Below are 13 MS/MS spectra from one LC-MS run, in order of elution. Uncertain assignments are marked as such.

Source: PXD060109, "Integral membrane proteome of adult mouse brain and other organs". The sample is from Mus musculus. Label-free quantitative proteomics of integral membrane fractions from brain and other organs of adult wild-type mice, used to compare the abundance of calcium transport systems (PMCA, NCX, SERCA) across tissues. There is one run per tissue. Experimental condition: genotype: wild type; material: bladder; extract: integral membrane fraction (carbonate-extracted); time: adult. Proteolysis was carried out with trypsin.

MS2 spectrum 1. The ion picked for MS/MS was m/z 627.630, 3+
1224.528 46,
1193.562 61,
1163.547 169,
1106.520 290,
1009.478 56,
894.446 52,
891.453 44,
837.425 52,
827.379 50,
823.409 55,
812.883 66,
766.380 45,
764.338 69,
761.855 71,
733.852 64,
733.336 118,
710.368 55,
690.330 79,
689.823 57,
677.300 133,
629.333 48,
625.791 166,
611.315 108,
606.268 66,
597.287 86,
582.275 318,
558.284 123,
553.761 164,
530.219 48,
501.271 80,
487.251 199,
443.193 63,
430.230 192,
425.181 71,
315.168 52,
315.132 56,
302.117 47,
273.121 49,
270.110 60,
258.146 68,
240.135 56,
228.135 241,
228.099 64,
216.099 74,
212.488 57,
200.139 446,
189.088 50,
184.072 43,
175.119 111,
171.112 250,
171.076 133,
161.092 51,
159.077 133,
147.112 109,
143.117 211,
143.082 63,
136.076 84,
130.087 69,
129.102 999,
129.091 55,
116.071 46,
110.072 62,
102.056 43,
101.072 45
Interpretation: VASTGSGASPGDAH(+57.02)QAPGEK
Estimated confidence: 55%
Also possible: VASTGSGASPGD(+57.02)AHQAPGEK (5%)
The doubt is over which residue is modified.
Annotation (best match): 147.112: y1 +K, 430.230: y4 +PGE, 501.271: y5 +A, 629.333: y6 +Q, 315.168: y6^2+, 823.409: y7 +H(+57.02), 894.446: y8 +A, 1009.478: y9 +D, 1163.547: y11 +PG, 582.275: y11^2+, 625.791: y12^2+ +S, 689.823: y14^2+ +GA, 733.336: y15^2+ +S, 761.855: y16^2+ +G, 171.112: b2 +VA, 258.146: b3 +S, 129.102: y1-18, 130.087: y1-17, 611.315: y6-18, 240.135: b3-18, 143.117: a2, 216.099: internal SGA, 270.110: internal PGD, 273.121: internal GSGA, 101.072: imm(Q), 102.056: imm(E), 110.072: imm(H), 690.330: y14^2+ isotope

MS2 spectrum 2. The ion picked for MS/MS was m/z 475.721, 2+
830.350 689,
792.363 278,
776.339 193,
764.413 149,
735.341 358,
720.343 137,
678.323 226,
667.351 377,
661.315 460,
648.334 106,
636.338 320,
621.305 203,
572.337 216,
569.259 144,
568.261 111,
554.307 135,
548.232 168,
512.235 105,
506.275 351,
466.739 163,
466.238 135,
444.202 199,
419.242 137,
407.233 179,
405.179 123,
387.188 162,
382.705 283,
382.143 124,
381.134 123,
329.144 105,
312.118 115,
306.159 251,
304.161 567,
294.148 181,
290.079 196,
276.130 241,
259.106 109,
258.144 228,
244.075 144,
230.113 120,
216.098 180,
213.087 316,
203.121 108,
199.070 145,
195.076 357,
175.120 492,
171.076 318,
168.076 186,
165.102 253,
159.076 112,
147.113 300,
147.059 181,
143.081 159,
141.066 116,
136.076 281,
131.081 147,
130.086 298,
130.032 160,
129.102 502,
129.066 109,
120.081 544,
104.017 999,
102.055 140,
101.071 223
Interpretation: GTND(+57.02)SLMR
Estimated confidence: 60%
Also possible: (+57.02)-GTNDSLMR (15%)
The doubt is over which residue is modified.
Annotation (best match): 175.120: y1 +R, 306.159: y2 +M, 419.242: y3 +L, 506.275: y4 +S, 678.323: y5 +D(+57.02), 792.363: y6 +N, 159.076: b2 +GT, 141.066: b2-18, 131.081: a2

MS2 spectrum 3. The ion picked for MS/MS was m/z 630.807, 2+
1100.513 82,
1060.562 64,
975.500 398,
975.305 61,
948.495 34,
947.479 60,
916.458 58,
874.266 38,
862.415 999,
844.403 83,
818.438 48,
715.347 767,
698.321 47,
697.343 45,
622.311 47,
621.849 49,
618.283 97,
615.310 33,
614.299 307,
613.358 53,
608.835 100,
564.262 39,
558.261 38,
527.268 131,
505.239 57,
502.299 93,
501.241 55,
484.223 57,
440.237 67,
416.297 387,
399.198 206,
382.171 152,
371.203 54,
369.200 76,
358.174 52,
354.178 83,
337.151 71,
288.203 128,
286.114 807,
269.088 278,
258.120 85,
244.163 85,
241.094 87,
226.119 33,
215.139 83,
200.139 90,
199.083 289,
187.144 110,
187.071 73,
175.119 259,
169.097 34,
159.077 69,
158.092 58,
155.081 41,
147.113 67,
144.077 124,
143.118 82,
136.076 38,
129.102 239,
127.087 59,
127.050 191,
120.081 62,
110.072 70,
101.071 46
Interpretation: (+57.02)-NNLFTSSAGHR
Estimated confidence: 60%
Also possible: none found
Annotation: 175.119: y1 +R, 369.200: y3 +GH, 440.237: y4 +A, 527.268: y5 +S, 614.299: y6 +S, 715.347: y7 +T, 358.174: y7^2+, 862.415: y8 +F, 975.500: y9 +L, 286.114: b2 +(+57.02)-NN, 399.198: b3 +L, 158.092: y1-17, 697.343: y7-18, 698.321: y7-17, 844.403: y8-18, 269.088: b2-17, 382.171: b3-17, 144.077: a1, 258.120: a2, 371.203: a3, 159.077: internal SA, 110.072: imm(H), 120.081: imm(F)

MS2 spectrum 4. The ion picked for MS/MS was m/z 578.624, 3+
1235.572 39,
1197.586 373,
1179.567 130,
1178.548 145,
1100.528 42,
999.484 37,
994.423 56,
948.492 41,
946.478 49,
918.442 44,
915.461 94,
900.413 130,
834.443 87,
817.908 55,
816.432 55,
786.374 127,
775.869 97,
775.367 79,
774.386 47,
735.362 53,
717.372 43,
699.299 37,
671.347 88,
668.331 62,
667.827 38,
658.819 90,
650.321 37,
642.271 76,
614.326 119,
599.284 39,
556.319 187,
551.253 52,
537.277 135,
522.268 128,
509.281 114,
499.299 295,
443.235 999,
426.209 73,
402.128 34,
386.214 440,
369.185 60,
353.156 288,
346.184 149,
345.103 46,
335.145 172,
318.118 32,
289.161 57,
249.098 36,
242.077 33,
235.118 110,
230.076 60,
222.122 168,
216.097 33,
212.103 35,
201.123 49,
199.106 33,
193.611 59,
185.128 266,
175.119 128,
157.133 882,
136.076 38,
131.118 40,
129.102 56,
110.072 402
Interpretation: ALSQHPTVND(+57.02)DLPNR
Estimated confidence: 35%
Also possible: ALSQHPTVNDD(+57.02)LPNR (30%)
The doubt is over which residue is modified.
Annotation (best match): 175.119: y1 +R, 289.161: y2 +N, 386.214: y3 +P, 193.611: y3^2+, 499.299: y4 +L, 614.326: y5 +D, 786.374: y6 +D(+57.02), 900.413: y7 +N, 999.484: y8 +V, 1100.528: y9 +T, 1197.586: y10 +P, 667.827: y11^2+ +H, 775.367: y13^2+ +SQ, 185.128: b2 +AL, 537.277: b5 +SQH, 834.443: b8 +PTV, 948.492: b9 +N, 1235.572: b11 +D(+57.02)D, 369.185: y3-17, 1179.567: y10-18, 658.819: y11-18^2+, 717.372: b7-18, 816.432: b8-18, 157.133: a2, 509.281: a5, 199.106: internal PT, 201.123: internal LS, 212.103: internal PN, 216.097: internal SQ, 235.118: internal HP, 335.145: internal SQH-18, 353.156: internal SQH, 402.128: internal ND(+57.02)D, 110.072: imm(H), 775.869: y13^2+ isotope

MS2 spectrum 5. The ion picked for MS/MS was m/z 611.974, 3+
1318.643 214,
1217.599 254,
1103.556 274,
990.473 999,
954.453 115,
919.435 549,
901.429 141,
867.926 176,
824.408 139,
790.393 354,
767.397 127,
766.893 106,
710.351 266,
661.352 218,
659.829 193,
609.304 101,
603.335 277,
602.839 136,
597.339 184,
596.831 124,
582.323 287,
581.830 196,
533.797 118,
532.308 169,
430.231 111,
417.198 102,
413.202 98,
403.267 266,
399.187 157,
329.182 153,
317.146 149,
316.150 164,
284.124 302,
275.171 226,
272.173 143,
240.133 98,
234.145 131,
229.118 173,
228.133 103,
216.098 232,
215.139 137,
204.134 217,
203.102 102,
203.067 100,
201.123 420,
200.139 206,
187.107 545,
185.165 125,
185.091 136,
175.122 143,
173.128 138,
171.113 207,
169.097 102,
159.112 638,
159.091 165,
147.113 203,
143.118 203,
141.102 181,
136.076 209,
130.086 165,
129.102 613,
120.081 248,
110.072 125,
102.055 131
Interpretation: VSDLTTNLAEEEEK(+57.02)AK
Estimated confidence: 65%
Also possible: none found
Annotation: 147.113: y1 +K, 403.267: y3 +K(+57.02)A, 532.308: y4 +E, 661.352: y5 +E, 790.393: y6 +E, 919.435: y7 +E, 990.473: y8 +A, 1103.556: y9 +L, 1217.599: y10 +N, 609.304: y10^2+, 1318.643: y11 +T, 659.829: y11^2+, 710.351: y12^2+ +T, 766.893: y13^2+ +L, 824.408: y14^2+ +D, 867.926: y15^2+ +S, 187.107: b2 +VS, 129.102: y1-18, 130.086: y1-17, 200.139: y2-18, 201.123: y2-17, 901.429: y7-18, 169.097: b2-18, 284.124: b3-18, 159.112: a2, 185.091: internal TT-18, 203.067: internal SD, 203.102: internal TT, 215.139: internal LT, 216.098: internal TN, 228.133: internal NL, 229.118: internal DL, 316.150: internal SDL, 317.146: internal TTN, 329.182: internal TNL, 417.198: internal SDLT, 430.231: internal LTTN, 102.055: imm(E), 767.397: y13^2+ isotope

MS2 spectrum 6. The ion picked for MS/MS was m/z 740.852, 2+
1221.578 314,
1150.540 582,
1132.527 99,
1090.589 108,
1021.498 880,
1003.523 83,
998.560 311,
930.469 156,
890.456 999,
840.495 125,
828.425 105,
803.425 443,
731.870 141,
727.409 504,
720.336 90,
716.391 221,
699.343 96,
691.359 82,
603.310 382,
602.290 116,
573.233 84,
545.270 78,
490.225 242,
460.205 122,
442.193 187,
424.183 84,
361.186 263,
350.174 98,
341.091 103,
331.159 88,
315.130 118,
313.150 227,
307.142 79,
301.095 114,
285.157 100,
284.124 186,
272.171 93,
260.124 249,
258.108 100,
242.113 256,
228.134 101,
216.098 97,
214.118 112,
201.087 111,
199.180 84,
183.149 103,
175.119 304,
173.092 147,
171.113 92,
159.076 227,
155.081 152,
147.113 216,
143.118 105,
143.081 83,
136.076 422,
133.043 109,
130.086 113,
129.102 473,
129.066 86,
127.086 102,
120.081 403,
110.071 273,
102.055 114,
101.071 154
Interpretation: TGTAEMSSILEE(+57.02)R
Estimated confidence: 70%
Also possible: TGTAEMSSILE(+57.02)ER (5%)
The doubt is over which residue is modified.
Annotation (best match): 175.119: y1 +R, 361.186: y2 +E(+57.02), 490.225: y3 +E, 603.310: y4 +L, 716.391: y5 +I, 803.425: y6 +S, 890.456: y7 +S, 1021.498: y8 +M, 1150.540: y9 +E, 1221.578: y10 +A, 159.076: b2 +TG, 260.124: b3 +T, 331.159: b4 +A, 460.205: b5 +E, 1132.527: y9-18, 602.290: y10-18^2+, 242.113: b3-18, 313.150: b4-18, 442.193: b5-18, 573.233: b6-18, 155.081: internal TA-18, 173.092: internal TA, 201.087: internal AE, 102.055: imm(E)

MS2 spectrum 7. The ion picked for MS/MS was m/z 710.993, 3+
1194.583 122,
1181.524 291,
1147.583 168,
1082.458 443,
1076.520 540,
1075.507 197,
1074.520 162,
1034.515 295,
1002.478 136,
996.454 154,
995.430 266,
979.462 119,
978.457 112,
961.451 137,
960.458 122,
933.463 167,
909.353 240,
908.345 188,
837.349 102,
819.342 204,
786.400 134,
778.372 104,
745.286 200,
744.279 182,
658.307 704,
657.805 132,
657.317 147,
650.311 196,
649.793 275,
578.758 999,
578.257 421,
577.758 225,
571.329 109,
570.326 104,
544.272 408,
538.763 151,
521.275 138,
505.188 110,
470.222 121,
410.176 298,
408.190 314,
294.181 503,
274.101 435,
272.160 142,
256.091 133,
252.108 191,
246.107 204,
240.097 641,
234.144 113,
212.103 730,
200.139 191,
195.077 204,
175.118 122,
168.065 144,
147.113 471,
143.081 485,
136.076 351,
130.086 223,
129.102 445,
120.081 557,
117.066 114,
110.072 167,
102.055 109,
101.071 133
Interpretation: LC(+57.02)GSGFQSIVSGC(+57.02)QEIC(+71.04)SK
Estimated confidence: 90%
Also possible: none found
Formula: C87H143N25O31S3 | Theoretical neutral mass: 2129.9544 Da | Organism: Mus musculus
Annotation: 147.113: y1 +K, 234.144: y2 +S, 408.190: y3 +C(+71.04), 521.275: y4 +I, 650.311: y5 +E, 778.372: y6 +Q, 995.430: y8 +GC(+57.02), 1082.458: y9 +S, 1181.524: y10 +V, 837.349: b8, 129.102: y1-18, 130.086: y1-17, 819.342: b8-18, 101.071: imm(Q), 102.055: imm(E), 120.081: imm(F)

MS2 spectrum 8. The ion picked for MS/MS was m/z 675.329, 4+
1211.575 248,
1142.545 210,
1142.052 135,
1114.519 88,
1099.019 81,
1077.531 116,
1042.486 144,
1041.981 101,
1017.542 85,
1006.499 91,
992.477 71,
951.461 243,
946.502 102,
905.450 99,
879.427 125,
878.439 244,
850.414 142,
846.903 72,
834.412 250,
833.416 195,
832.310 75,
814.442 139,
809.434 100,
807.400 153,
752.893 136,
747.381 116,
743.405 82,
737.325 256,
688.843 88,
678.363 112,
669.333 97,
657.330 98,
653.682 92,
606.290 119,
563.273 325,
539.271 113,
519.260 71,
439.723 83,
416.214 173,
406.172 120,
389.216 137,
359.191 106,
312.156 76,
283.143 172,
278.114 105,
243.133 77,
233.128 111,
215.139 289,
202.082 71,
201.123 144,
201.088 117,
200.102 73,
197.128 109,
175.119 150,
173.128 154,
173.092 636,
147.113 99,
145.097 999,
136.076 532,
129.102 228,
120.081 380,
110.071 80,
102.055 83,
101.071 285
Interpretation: unassigned

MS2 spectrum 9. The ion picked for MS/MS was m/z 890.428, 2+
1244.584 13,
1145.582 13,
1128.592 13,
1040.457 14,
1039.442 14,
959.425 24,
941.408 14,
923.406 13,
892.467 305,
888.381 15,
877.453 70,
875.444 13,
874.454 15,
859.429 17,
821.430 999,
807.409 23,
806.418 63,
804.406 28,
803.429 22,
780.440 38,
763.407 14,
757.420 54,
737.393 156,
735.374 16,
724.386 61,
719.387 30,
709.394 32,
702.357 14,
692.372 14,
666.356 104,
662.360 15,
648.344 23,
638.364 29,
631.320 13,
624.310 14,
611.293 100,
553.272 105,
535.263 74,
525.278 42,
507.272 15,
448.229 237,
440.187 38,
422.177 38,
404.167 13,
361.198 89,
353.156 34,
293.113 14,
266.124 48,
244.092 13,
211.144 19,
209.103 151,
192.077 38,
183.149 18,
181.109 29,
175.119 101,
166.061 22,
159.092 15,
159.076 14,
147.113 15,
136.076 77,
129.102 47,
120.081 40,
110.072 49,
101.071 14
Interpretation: AHGSSILAC(+47.98)APLYSWR
Estimated confidence: 90%
Also possible: none found
Formula: C78H118N22O24S | Theoretical neutral mass: 1778.8410 Da | Organism: Mus musculus
Annotation: 175.119: y1 +R, 361.198: y2 +W, 448.229: y3 +S, 611.293: y4 +Y, 821.430: y6 +PL, 892.467: y7 +A, 209.103: b2 +AH, 266.124: b3 +G, 353.156: b4 +S, 440.187: b5 +S, 553.272: b6 +I, 666.356: b7 +L, 737.393: b8 +A, 888.381: b9 +C(+47.98), 959.425: b10 +A, 804.406: y6-17, 874.454: y7-18, 875.444: y7-17, 422.177: b5-18, 535.263: b6-18, 648.344: b7-18, 719.387: b8-18, 941.408: b10-18, 181.109: a2, 525.278: a6, 638.364: a7, 709.394: a8, 183.149: internal PL-28, 211.144: internal PL, 110.072: imm(H), 136.076: imm(Y), 159.092: imm(W)

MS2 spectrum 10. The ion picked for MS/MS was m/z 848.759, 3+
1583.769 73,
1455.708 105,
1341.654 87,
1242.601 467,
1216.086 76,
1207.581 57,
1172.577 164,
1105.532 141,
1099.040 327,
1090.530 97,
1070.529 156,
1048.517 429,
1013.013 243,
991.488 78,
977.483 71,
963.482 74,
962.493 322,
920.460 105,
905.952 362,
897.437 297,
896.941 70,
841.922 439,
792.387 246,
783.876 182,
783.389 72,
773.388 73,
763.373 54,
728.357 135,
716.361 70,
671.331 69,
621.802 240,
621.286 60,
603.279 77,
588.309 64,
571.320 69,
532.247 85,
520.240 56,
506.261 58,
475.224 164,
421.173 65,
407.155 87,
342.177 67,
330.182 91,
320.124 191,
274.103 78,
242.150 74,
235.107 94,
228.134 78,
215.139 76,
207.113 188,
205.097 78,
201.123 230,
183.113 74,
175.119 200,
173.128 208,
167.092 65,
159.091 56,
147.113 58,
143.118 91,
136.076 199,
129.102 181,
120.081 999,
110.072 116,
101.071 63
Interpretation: LSFGDTLQVQNVH(+57.02)GAFNALGGADR
Estimated confidence: 70%
Also possible: none found
Annotation: 175.119: y1 +R, 475.224: y5, 588.309: y6 +L, 773.388: y8 +NA, 920.460: y9 +F, 991.488: y10 +A, 1048.517: y11 +G, 1242.601: y12 +H(+57.02), 621.802: y12^2+, 1341.654: y13 +V, 671.331: y13^2+, 1455.708: y14 +N, 728.357: y14^2+, 1583.769: y15 +Q, 792.387: y15^2+, 841.922: y16^2+ +V, 905.952: y17^2+ +Q, 962.493: y18^2+ +L, 1013.013: y19^2+ +T, 1070.529: y20^2+ +D, 1099.040: y21^2+ +G, 1172.577: y22^2+ +F, 1216.086: y23^2+ +S, 201.123: b2 +LS, 520.240: b5 +FGD, 621.286: b6 +T, 783.389: y15-18^2+, 783.876: y15-17^2+, 896.941: y17-18^2+, 897.437: y17-17^2+, 1090.530: y21-17^2+, 1207.581: y23-17^2+, 183.113: b2-18, 603.279: b6-18, 716.361: b7-18, 173.128: a2, 205.097: internal FG, 207.113: internal SF-28, 215.139: internal TL, 228.134: internal QV, 235.107: internal SF, 242.150: internal LQ, 274.103: internal GDT, 320.124: internal FGD, 342.177: internal VQN, 407.155: internal SFGD, 421.173: internal FGDT, 101.071: imm(Q), 110.072: imm(H), 120.081: imm(F)

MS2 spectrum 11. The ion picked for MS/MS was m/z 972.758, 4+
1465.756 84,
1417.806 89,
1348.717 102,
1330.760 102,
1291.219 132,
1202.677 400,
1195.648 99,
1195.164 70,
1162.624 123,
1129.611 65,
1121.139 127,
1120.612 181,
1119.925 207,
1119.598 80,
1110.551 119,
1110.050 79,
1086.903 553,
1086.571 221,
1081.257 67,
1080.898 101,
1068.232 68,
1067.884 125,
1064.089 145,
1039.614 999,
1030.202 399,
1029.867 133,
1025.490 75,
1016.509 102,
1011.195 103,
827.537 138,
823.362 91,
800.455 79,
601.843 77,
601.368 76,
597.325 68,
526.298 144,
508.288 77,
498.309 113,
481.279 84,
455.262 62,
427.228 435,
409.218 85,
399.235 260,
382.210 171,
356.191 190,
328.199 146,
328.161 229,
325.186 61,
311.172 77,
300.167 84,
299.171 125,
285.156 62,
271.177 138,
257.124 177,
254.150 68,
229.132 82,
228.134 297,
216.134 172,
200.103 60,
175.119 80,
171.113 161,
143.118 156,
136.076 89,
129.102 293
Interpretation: unassigned

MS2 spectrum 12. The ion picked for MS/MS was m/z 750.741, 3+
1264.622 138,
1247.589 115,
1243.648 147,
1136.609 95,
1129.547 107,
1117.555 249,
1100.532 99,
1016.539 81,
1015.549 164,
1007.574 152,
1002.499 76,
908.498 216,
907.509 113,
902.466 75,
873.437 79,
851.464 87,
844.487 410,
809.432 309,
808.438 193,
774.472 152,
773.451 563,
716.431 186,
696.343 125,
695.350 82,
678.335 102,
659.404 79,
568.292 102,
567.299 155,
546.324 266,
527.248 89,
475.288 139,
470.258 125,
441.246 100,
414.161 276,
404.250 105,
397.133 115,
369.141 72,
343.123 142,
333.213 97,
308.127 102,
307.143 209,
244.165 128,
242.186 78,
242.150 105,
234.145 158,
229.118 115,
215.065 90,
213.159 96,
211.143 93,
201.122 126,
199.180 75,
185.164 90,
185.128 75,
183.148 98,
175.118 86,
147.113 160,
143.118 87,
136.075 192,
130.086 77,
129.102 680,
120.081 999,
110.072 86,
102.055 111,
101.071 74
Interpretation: IKPLGFTEEVEVVLQ(+0.98)FIC(+57.02)K
Estimated confidence: 98%
Also possible: none found
Formula: C105H168N22O30S | Theoretical neutral mass: 2249.2017 Da | Organism: Mus musculus
Annotation: 147.113: y1 +K, 307.143: y2 +C(+57.02), 567.299: y4 +FI, 696.343: y5 +Q(+0.98), 809.432: y6 +L, 908.498: y7 +V, 1007.574: y8 +V, 1136.609: y9 +E, 242.186: b2 +IK, 1015.549: b9, 1243.648: b11 +VE, 129.102: y1-18, 130.086: y1-17, 102.055: imm(E), 120.081: imm(F)

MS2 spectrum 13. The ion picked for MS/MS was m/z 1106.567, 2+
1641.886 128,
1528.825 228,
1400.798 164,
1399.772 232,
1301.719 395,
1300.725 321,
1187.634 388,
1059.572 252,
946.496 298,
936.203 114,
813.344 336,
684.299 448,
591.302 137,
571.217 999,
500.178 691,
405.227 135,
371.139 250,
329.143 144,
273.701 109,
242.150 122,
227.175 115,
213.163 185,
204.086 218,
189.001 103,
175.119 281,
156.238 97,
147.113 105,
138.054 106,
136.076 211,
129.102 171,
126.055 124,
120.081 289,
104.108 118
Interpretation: C(+57.02)VQ(-17.03)EALEVIQLNIQWMVR
Estimated confidence: 75%
Also possible: none found
Annotation: 175.119: y1 +R, 405.227: y3 +MV, 591.302: y4 +W, 946.496: y7 +NIQ, 1059.572: y8 +L, 1187.634: y9 +Q, 1300.725: y10 +I, 1399.772: y11 +V, 1528.825: y12 +E, 1641.886: y13 +L, 371.139: b3 +C(+57.02)VQ(-17.03), 500.178: b4 +E, 571.217: b5 +A, 684.299: b6 +L, 813.344: b7 +E, 242.150: internal IQ, 1301.719: y10 isotope